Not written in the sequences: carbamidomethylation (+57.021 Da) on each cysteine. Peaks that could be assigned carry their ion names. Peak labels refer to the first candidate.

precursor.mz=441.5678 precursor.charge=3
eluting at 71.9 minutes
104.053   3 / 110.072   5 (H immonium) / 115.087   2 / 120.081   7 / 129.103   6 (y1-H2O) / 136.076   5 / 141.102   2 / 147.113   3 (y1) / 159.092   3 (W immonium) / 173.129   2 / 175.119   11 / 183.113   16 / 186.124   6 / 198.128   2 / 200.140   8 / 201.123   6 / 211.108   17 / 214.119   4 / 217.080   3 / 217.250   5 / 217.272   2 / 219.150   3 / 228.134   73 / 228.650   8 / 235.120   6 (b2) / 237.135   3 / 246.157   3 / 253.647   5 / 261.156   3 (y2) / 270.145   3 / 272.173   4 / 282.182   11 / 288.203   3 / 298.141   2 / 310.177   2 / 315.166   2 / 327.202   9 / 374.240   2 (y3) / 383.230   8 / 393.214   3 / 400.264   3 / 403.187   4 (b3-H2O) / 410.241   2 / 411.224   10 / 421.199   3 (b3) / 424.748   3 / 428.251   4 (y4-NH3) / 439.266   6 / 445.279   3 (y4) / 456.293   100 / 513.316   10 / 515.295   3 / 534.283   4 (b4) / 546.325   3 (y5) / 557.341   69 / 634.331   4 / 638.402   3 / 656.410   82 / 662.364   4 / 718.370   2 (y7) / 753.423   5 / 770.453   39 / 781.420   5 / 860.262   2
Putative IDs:
1. HPWIAGDTALNK (fairly high, 90%)
Modified residues: none | Theoretical neutral mass: 1321.6779 Da | Intensity explained: 8% | Cleavages seen: 9 of 11 | From protein: Calcium/calmodulin-dependent protein kinase type 1D (CAMK1D, Q8IU85) | Position in protein: 276-287 | Neutral mass: 1321.682 Da | Order taken from the database: H1-P2, G6-D7
Likely co-fragmented peptide: LNVTPLAR/2 at m/z 442.27, with y1 175.12, b2 228.13, y2 246.16, b3 327.20, y4 456.29, y5 557.34, y6 656.41, y7 770.45

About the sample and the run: Sample species: Homo sapiens. The proteins were cleaved with trypsin. Instrument used: Q Exactive HF. Fragmentation used: HCD.